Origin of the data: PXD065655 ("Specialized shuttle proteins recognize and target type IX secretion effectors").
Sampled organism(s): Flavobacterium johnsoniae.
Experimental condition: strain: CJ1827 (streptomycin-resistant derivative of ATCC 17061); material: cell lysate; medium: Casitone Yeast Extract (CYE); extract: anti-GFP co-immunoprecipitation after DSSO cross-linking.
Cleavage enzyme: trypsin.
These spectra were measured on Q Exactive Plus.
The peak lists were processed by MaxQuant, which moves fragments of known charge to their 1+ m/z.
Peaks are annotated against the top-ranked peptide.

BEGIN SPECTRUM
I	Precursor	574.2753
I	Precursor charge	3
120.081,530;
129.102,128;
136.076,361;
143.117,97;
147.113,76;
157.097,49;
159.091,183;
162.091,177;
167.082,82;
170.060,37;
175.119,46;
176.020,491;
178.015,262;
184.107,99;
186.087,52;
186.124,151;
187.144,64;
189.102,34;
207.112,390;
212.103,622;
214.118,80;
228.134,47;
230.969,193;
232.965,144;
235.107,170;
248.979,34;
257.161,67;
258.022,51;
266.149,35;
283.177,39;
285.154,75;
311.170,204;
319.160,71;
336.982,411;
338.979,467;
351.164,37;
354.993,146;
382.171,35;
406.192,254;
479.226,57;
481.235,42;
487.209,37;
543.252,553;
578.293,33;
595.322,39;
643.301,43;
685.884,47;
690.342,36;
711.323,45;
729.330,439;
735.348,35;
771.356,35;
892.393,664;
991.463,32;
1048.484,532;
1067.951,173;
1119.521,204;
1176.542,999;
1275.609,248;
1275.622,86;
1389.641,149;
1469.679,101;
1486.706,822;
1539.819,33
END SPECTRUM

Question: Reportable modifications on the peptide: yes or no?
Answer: Yes. Modification entry: carbamidomethylation on D14.

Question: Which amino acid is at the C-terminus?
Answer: Lysine (K).

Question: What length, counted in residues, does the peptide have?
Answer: Residue count: 15.

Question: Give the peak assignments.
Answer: {"y10": 1176.542, "y13": 1486.706, "y6": 892.393, "internal PN": 212.103, "y4": 543.252, "y8": 1048.484, "Imm-F": 120.081, "y5": 729.330, "a2": 207.112, "Imm-Y": 136.076, "y3": 406.192, "y11": 1275.609, "internal PNV": 311.170, "y9": 1119.521, "Imm-W": 159.091, "b2": 235.107, "internal NV-CO": 186.124, "y12": 1389.641, "y1-H2O": 129.102, "y13-NH3": 1469.679, "internal PN-CO": 184.107, "internal NV": 214.118, "y1": 147.113, "internal VGAG": 285.154, "y2": 319.160, "internal GAG": 186.087, "internal VG": 157.097, "internal VGA": 228.134, "y5-H2O": 711.323, "internal YWH": 487.209, "y13-NH3++": 735.348, "y7": 991.463}

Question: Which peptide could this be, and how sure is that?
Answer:
- FSPNVGAGVYWHSD[Carbamidomethyl]K (confidence 90%)